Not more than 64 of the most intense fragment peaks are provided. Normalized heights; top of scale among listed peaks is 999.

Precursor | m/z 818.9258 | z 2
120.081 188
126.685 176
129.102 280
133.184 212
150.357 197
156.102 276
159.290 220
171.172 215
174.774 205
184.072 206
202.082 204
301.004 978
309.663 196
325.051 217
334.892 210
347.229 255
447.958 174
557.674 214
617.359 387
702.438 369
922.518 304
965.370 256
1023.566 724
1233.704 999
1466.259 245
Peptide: SDGGSPITGYIIEK(lac)K (confidence 0.35)
Fragment matches:
y1-H2O	129.102
int(GGS-H2O)	184.072
int(GGS)	202.082
y2	347.229
y10++	617.359
y5	702.438
y7	922.518
y8	1023.566
y10	1233.704

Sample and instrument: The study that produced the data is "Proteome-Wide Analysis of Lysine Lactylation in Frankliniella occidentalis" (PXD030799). Sample source (organism): Frankliniella sp. BIOUG14947-G11. Sample conditions: material: whole insect; extract: anti-lactyllysine immunoaffinity enrichment. Protease used: trypsin. These are HCD spectra acquired on Q Exactive HF.